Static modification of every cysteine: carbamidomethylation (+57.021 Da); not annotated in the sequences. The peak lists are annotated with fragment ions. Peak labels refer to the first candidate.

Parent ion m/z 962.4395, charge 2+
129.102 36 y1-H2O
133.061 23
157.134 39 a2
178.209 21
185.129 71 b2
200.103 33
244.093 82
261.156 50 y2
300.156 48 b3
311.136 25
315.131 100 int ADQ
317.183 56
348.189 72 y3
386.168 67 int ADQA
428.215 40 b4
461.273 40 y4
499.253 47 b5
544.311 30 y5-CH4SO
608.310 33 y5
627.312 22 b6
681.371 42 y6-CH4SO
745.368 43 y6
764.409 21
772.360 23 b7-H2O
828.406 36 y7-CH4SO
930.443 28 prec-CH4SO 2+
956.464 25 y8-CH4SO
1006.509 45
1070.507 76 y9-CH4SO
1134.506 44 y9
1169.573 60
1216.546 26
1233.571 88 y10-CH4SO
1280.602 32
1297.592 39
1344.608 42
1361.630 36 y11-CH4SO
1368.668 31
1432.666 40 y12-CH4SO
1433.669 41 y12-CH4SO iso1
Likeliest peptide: IADQAQYNQM(+15.99)HM(+15.99)LSNK - 99%
Formula: C79H126N24O28S2
Mass error: +1.5 ppm
Explained intensity: 69%
Observed mass: 1922.864 Da
Order not shown by the fragments: I1-A2, N8-M10, N15-K16

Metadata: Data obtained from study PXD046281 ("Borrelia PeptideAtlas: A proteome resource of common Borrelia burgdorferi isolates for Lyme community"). Derived from Borreliella burgdorferi. The sample: run type: fraction series; strain: B31-5A4; extract: total proteome, high pH reversed-phase fractionation; fraction: fraction 12.